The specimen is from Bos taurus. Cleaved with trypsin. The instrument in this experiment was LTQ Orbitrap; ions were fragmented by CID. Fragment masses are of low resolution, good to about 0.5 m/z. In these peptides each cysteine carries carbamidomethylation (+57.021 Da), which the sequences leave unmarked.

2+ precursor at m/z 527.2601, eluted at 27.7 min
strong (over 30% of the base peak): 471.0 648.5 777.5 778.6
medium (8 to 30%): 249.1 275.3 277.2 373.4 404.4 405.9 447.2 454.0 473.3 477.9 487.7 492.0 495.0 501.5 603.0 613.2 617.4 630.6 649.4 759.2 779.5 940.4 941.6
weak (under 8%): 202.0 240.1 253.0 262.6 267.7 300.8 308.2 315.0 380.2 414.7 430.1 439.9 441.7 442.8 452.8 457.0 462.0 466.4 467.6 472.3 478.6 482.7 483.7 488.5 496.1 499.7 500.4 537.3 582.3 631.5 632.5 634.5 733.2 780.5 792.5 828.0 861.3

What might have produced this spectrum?
IYEEDEKK
ID confidence: 0.99

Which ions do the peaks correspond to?
249.1 a2
275.3 y2
277.2 b2
404.4 y3
471.0 y7 2+
648.5 y5
649.4 y5 13C
777.5 y6
778.6 y6 13C
940.4 y7

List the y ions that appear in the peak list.
y2, y3, y5, y6 and y7.

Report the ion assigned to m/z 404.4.
m/z 404.4, ion y3, the last 3 residues (EKK), charge 1+.

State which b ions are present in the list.
b2.

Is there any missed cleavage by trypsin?
Total missed: 1 (after K7).